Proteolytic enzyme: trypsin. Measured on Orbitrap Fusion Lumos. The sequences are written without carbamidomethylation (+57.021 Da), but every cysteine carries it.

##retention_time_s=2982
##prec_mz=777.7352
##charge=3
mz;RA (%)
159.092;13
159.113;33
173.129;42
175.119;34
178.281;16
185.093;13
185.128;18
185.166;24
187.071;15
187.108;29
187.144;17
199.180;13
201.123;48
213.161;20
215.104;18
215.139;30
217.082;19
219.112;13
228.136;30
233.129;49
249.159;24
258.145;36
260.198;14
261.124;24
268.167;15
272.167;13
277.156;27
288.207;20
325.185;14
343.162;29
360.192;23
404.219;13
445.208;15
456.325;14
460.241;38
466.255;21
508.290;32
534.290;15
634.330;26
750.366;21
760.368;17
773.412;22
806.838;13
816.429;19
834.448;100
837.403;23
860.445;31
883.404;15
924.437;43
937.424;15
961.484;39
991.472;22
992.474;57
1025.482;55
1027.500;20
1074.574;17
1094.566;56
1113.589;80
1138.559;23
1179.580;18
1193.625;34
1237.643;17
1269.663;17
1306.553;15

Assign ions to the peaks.
* 260.198 = y2
* 187.144 = y3++
* 750.366 = y6
* 837.403 = y7
* 924.437 = y8
* 1025.482 = y9
* 1138.559 = y10
* 1237.643 = y11
* 201.123 = b2
* 508.290 = b5
* 834.448 = b8
* 466.255 = b9++
* 1094.566 = b10
* 1193.625 = b11
* 961.484 = y9-CH4SO
* 1074.574 = y10-CH4SO
* 1113.589 = y20-H2O++
* 816.429 = b8-H2O
* 1027.500 = b19-H2O++
* 173.129 = a2
* 360.192 = int. PYV

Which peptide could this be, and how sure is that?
{"SIAVHPTQPYVLTSSDDM(ox)LIK": "99%"}

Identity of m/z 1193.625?
You are looking at b11 at m/z 1193.625, which corresponds to the first 11 residues (SIAVHPTQPYV), charge 1+.

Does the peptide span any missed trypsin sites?
Zero missed sites.